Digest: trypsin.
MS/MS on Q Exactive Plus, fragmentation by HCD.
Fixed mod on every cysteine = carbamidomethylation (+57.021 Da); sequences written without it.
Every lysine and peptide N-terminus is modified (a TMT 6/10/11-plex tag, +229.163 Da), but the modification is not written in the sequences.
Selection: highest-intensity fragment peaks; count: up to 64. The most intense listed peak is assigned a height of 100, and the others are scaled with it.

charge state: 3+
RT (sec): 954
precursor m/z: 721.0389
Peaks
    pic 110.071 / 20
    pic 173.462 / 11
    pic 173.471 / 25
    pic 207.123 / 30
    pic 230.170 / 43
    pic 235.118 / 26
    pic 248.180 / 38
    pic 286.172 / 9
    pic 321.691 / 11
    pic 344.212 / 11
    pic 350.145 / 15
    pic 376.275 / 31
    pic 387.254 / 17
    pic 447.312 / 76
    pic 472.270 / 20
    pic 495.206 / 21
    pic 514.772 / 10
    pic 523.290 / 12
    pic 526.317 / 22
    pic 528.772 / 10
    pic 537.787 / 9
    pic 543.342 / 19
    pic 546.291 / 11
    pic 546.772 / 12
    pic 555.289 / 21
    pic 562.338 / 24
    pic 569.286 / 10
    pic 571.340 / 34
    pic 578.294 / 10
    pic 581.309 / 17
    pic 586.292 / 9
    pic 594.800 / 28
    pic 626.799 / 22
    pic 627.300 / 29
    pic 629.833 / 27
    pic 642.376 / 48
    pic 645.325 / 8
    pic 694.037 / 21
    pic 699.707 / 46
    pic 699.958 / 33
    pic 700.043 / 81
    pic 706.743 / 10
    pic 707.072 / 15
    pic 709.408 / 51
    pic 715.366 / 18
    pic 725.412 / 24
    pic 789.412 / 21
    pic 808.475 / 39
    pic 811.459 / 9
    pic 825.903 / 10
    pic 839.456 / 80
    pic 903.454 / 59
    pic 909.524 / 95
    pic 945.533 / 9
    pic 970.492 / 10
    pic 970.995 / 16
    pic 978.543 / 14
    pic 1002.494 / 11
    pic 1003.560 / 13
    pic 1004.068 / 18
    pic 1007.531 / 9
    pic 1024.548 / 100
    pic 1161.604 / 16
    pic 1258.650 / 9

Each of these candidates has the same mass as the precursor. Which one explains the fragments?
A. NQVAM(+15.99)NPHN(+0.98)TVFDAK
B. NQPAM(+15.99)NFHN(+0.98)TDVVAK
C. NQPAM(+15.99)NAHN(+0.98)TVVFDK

A, namely NQVAM(+15.99)NPHN(+0.98)TVFDAK.

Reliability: 99%
Identified fragments:
Imm-H: 110.071
internal PH-CO: 207.123
tag ion: 230.170
internal PH: 235.118
b(1): 344.212
internal PHN(+0.98): 350.145
y(1): 376.275
y(2): 447.312
b(2): 472.270
a(3): 543.342
y(3): 562.338
b(8)++: 569.286
b(3): 571.340
y(8)++: 581.309
b(9)++: 626.799
b(9)++ M+1: 627.300
y(9)++: 629.833
b(4): 642.376
p-CH4SO+++: 699.707
p-CH4SO+++ M+1: 700.043
y(4): 709.408
p-NH3+++: 715.366
b(5)-CH4SO: 725.412
b(5): 789.412
y(5): 808.475
b(6)-CH4SO: 839.456
b(6): 903.454
y(6): 909.524
y(7)-NH3: 1007.531
y(7): 1024.548
y(8): 1161.604
y(9): 1258.650